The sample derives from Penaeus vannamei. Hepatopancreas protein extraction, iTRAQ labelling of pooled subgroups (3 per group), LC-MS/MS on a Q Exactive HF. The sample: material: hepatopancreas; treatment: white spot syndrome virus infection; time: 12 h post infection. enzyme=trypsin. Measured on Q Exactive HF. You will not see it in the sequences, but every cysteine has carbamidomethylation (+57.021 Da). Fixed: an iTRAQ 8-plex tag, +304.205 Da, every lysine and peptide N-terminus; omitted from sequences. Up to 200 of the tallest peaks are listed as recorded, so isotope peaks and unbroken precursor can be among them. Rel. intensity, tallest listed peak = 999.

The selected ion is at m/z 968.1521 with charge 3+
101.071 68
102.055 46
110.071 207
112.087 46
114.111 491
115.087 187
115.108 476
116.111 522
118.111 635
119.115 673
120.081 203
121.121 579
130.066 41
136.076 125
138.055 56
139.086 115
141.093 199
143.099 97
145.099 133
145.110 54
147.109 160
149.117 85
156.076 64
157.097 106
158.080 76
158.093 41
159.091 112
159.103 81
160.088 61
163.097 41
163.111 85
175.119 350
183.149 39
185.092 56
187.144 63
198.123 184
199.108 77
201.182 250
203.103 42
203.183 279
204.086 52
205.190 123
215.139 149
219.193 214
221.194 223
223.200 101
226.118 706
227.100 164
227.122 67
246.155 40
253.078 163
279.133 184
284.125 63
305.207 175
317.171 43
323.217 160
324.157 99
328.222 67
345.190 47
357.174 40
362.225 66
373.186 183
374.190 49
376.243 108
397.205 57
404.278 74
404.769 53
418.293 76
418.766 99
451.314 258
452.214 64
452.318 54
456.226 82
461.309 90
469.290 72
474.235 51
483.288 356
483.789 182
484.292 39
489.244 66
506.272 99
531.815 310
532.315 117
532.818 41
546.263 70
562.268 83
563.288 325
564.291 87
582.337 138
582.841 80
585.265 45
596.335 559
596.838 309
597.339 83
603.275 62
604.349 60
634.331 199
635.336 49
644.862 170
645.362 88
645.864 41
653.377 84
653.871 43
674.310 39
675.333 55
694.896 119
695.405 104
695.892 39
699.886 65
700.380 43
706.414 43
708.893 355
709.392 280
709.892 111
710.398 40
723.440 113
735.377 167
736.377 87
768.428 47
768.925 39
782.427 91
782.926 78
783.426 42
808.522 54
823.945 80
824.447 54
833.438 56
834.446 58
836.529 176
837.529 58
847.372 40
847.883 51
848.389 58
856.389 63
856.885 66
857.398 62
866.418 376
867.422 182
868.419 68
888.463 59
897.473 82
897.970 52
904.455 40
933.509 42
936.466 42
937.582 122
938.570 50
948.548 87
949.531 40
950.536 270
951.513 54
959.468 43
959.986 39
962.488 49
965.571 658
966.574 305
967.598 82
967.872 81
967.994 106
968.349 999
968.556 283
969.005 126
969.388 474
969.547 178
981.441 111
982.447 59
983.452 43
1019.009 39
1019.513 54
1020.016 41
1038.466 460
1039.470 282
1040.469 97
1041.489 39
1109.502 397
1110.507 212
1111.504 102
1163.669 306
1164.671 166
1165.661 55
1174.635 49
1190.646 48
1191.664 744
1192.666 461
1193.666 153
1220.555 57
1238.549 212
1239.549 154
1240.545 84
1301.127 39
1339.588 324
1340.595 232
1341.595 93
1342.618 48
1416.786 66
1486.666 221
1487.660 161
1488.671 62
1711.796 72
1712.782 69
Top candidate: RYVLEPEPQFTEAGDMTAGPYAR
ID confidence: confident, 99%
Formula: C122[13C]7H196N33[15N]O40S
Precursor mass error: +2.4 ppm
Bond coverage: 20 of 22
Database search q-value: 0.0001
Measured neutral mass: 2901.434 Da
Termini: one end was not made by the enzyme
Ion assignments:
101.071	immonium Q
102.055	immonium E
112.087	immonium R-NH3
114.111	reporter ion
115.108	reporter ion
116.111	reporter ion
118.111	reporter ion
119.115	reporter ion
121.121	reporter ion
136.076	immonium Y
158.093	y1-NH3
175.119	y1
198.123	internal-PQ-CO
199.108	internal-EP-CO
226.118	internal-PQ
227.100	internal-EP
227.122	internal-PQ iso1
246.155	y2
324.157	internal-PEP
362.225	b3^2
373.186	internal-PQF
374.190	internal-PQF iso1
418.766	b4^2
452.214	internal-PEPQ
461.309	b1
474.235	internal-PQFT
483.288	b5^2
483.789	b5^2 iso1
484.292	b5^2 iso2
489.244	y4-NH3
506.272	y4
531.815	b6^2
532.315	b6^2 iso1
532.818	b6^2 iso2
546.263	y5-NH3
563.288	y5
564.291	y5 iso1
596.335	b7^2
596.838	b7^2 iso1
597.339	b7^2 iso2
603.275	internal-PQFTE
634.331	y6
635.336	y6 iso1
644.862	b8^2
645.362	b8^2 iso1
645.864	b8^2 iso2
674.310	internal-PQFTEA
699.886	b9-H2O^2
706.414	b3-NH3
708.893	b9^2
709.392	b9^2 iso1
709.892	b9^2 iso2
710.398	b9^2 iso3
723.440	b3
735.377	y7
736.377	y7 iso1
782.427	b10^2
782.926	b10^2 iso1
783.426	b10^2 iso2
823.945	b11-H2O^2
824.447	b11-H2O^2 iso1
836.529	b4
837.529	b4 iso1
847.883	y16-NH3^2
848.389	y16-NH3^2 iso1
856.389	y16^2
856.885	y16^2 iso1
866.418	y8
867.422	y8 iso1
868.419	y8 iso2
888.463	b12-H2O^2
897.473	b12^2
897.970	b12^2 iso1
937.582	a5
948.548	b5-NH3
965.571	b5
966.574	b5 iso1
981.441	y9
982.447	y9 iso1
983.452	y9 iso2
1019.009	b15^2
1019.513	b15^2 iso1
1020.016	b15^2 iso2
1038.466	y10
1039.470	y10 iso1
1040.469	y10 iso2
1109.502	y11
1110.507	y11 iso1
1111.504	y11 iso2
1163.669	a7
1164.671	a7 iso1
1174.635	b7-NH3
1191.664	b7
1192.666	b7 iso1
1193.666	b7 iso2
1238.549	y12
1239.549	y12 iso1
1240.545	y12 iso2
1339.588	y13
1340.595	y13 iso1
1341.595	y13 iso2
1416.786	b9
1486.666	y14
1487.660	y14 iso1
1488.671	y14 iso2